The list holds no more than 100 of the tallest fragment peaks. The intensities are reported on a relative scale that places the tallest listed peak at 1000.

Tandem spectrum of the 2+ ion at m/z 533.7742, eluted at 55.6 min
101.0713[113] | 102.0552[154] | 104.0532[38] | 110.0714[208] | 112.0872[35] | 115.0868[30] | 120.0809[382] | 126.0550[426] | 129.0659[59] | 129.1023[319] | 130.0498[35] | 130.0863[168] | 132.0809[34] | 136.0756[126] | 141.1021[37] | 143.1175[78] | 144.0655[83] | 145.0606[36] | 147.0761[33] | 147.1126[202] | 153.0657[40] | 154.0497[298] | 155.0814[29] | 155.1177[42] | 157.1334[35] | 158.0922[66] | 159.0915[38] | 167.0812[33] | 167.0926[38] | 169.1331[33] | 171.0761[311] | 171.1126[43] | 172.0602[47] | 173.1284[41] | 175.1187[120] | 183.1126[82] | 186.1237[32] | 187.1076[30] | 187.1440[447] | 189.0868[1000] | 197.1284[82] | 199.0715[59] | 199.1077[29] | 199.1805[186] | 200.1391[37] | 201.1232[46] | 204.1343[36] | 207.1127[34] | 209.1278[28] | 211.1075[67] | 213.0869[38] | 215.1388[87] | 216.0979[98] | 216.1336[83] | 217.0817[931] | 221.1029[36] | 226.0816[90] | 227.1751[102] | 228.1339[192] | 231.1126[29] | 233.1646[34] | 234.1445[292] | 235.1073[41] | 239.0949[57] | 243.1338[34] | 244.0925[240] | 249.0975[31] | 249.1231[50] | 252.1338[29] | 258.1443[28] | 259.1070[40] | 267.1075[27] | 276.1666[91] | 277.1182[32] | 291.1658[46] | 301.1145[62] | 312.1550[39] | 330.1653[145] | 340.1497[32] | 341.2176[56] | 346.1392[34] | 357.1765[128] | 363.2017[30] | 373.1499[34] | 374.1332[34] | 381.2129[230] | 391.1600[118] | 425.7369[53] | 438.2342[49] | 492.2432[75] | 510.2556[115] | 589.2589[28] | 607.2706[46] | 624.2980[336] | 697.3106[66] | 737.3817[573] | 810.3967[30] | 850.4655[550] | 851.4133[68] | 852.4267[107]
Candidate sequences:
1) SEILNEFSK, secure
Formula: C47H75N11O17 | Theoretical neutral mass: 1065.5342 Da | Explained intensity: 63% | Cleavages seen: 7 of 8 | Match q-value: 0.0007 | Protein: SSD domain-containing protein (Bm4054, A0A4E9F2I9) | Residues: 379-387 | Order taken from the database: S1-E2
Annotated peaks: 189.09 [a2] | 217.08 [b2] | 737.38 [y6] | 850.47 [y7] | 120.08 [imm F] | 624.30 [y5] | 129.10 [y1-H2O] | 234.14 [y2] | 244.09 [NE internal] | 381.21 [y3] | 147.11 [y1] | 228.13 [LN internal] | 199.18 [IL-CO internal] | 130.09 [y1-NH3] | 102.06 [imm E] | 330.17 [b3] | 357.18 [LNE internal] | 391.16 [NEF internal] | 510.26 [y4] | 227.18 [IL internal] | 216.10 [NE-CO internal] | 226.08 [NE-H2O internal] | 215.14 [EI-CO internal] | 216.13 [y2-H2O] | 492.24 [y4-H2O] | 199.07 [b2-H2O] | 341.22 [ILN internal] | 425.74 [y7(2+)] | 249.12 [EF-CO internal] | 607.27 [y5-NH3] | 235.11 [FS internal] | 259.11 [EF-H2O internal] | 312.16 [b3-H2O] | 200.14 [LN-CO internal] | 373.15 [NEF-H2O internal] | 207.11 [FS-CO internal] | 243.13 [EI internal] | 277.12 [EF internal] | 363.20 [y3-H2O]

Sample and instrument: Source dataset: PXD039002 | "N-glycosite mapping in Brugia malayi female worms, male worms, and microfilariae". The sample derives from Brugia malayi. The digest was prepared with trypsin. Spectra were acquired by HCD fragmentation; the instrument was Q Exactive.